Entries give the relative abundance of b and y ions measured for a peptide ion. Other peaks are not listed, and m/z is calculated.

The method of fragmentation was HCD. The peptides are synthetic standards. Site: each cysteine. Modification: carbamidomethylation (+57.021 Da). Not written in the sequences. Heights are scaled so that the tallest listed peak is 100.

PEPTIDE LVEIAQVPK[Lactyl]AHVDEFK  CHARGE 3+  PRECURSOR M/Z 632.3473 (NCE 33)
147.1128(25) y1,213.1598(46) b2,
294.1812(21) y2,342.2024(26) b3,
423.2238(3) y3,455.2864(2) b4,
523.2693(2) y8^2,538.2507(6) y4,
571.7957(57) y9^2,621.3299(13) y10^2,
637.3192(4) y5,720.8777(5) y12^2,
774.3781(12) y6,841.9410(2) y14^2,
845.4152(15) y7,1045.5312(6) y8,
1142.5841(100) y9,1241.6525(13) y10,
1369.7111(3) y11,1440.7482(2) y12

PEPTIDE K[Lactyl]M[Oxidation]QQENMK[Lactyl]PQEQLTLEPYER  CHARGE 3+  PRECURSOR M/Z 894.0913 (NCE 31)
175.1190(40) y1,282.6425(2) y4^2,
304.1616(5) y2,348.1588(15) b2,
424.1844(4) b6^2,454.2296(5) y7^2,
467.2249(2) y3,476.2173(9) b3,
489.7046(3) b7^2,564.2776(100) y4,
589.7626(1) b8^2,604.2759(14) b4,
638.2890(4) b9^2,639.3223(1) y10^2,
693.3203(48) y5,702.3183(2) b10^2,
703.3515(1) y11^2,733.3185(14) b5,
751.8779(33) y12^2,766.8396(6) b11^2,
806.4043(21) y6,847.3615(9) b6,
851.9360(4) y13^2,907.4520(66) y7,
974.4777(2) y15^2,978.4019(23) b7,
1020.5360(25) y8,1148.5946(25) y9,
1178.5181(21) b8,1277.6372(15) y10,
1403.6294(1) b10,1405.6958(3) y11,
1502.7485(52) y12,1532.6720(1) b11

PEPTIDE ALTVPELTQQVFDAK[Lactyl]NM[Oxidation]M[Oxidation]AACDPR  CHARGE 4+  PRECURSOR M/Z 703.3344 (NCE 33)
175.1190(18) y1,185.1284(15) b2,
272.1717(100) y2,286.1761(18) b3,
385.2445(2) b4,387.1987(2) y3,
418.6731(2) y7^2,1081.5887(2) b10,
1263.0771(2) y21^2

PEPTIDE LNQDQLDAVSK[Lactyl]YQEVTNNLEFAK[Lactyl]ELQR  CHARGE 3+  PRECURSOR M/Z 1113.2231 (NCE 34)
175.1190(29) y1,228.1343(18) b2,
303.1775(25) y2,356.1928(9) b3,
373.2138(1) y5^2,416.2616(35) y3,
471.2198(15) b4,482.2665(4) y7^2,
545.3042(49) y4,599.2784(19) b5,
712.3624(9) b6,745.4203(50) y5,
816.4574(62) y6,827.3893(10) b7,
898.4265(12) b8,963.5258(94) y7,
997.4949(22) b9,1084.5270(5) b10,
1092.5684(100) y8,1205.6525(44) y9,
1284.6431(4) b11,1319.6954(34) y10,
1433.7383(35) y11,1447.7063(3) b12,
1491.7382(2) y24^2,1534.7860(64) y12,
1633.8544(17) y13,1762.8970(12) y14,
1890.9556(3) y15

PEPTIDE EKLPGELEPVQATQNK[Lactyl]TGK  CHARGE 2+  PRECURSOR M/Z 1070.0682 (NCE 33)
147.1128(7) y1,204.1343(13) y2,
258.1448(24) b2,305.1819(26) y3,
371.2289(62) b3,505.2980(10) y4,
619.3409(23) y5,747.3995(13) y6,
848.4472(17) y7,884.9574(29) y16^2,
896.4724(10) b8,919.4843(25) y8,
1047.5430(14) y9,1243.6641(100) y11,
1372.7067(19) y12,1485.7908(11) y13,
1768.9076(27) y16

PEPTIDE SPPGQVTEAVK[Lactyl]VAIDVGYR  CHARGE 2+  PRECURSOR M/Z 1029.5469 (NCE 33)
175.1190(28) y1,185.0921(10) b2,
282.1448(4) b3,339.1663(3) b4,
395.2037(7) y3,467.2249(32) b5,
494.2722(23) y4,566.2933(11) b6,
596.3402(19) y10^2,609.2991(22) y5,
793.4203(8) y7,892.4887(5) y8,
1092.6047(9) y9,1191.6732(100) y10,
1262.7103(6) y11,1492.8005(5) y13,
1591.8690(4) y14

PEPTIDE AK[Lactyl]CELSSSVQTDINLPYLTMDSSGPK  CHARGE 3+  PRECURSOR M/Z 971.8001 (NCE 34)
147.1128(2) y1,244.1656(6) y2,
272.1605(20) b2,301.1870(4) y3,
388.2191(6) y4,475.2511(17) y5,
517.7448(1) b9^2,590.2780(10) y6,
598.2868(8) y11^2,654.8289(1) y12^2,
721.3185(13) y7,822.3662(27) y8,
935.4503(20) y9,940.4589(1) y17^2,
1098.5135(13) y10,1195.5664(100) y11,
1308.6504(7) y12,1422.6934(13) y13,
1491.6996(3) b13,1535.7775(2) y14,
1650.8043(2) y15,1751.8521(1) y16

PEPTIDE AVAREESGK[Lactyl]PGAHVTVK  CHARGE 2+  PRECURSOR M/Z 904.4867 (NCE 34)
147.1128(15) y1,171.1128(6) b2,
347.2289(35) y3,398.2510(6) b4,
446.2973(17) y4,527.2936(5) b5,
577.7936(5) b11^2,583.3562(12) y5,
613.3122(10) b12^2,656.3362(14) b6,
681.8417(100) b13^2,731.3759(35) b14^2,
743.3682(6) b7,781.8997(56) b15^2,
800.3897(10) b8,808.4676(27) y8,
831.4339(16) b16^2,1000.5058(86) b9,
1152.6372(5) y11,1154.5801(13) b11,
1225.6172(78) b12,1362.6760(15) b13,
1461.7445(12) b14

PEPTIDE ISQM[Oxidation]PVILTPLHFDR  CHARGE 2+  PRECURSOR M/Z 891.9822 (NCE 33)
175.1190(18) y1,201.1234(5) b2,
290.1459(3) y2,329.1819(16) b3,
437.2143(6) y3,476.2173(14) b4,
574.2732(6) y4,654.3771(3) y11^2,
672.3385(5) b6,784.4100(33) y6,
785.4226(17) b7,885.4577(30) y7,
998.5418(39) y8,999.5543(23) b9,
1111.6259(32) y9,1210.6942(8) y10,
1307.7471(100) y11

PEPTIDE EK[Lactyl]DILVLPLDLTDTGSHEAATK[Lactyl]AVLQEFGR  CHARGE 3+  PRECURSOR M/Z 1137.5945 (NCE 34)
175.1190(29) y1,232.1404(14) y2,
330.1660(39) b2,379.2088(19) y3,
445.1929(69) b3,508.2514(20) y4,
558.2770(48) b4,636.3100(31) y5,
671.3610(19) b5,749.3940(38) y6,
770.4294(16) b6,848.4562(21) b15^2,
848.4625(21) y7,919.4996(37) y8,
937.4738(10) y17^2,994.9872(10) y18^2,
1045.5111(13) y19^2,1102.0531(24) y20^2,
1119.6157(13) y9,1216.1086(8) y22^2,
1220.6633(34) y10,1264.6350(100) y23^2,
1291.7004(25) y11,1321.1770(33) y24^2,
1362.7375(49) y12,1491.7802(29) y13,
1628.8391(23) y14,1715.8711(12) y15,
1772.8926(17) y16,1873.9403(18) y17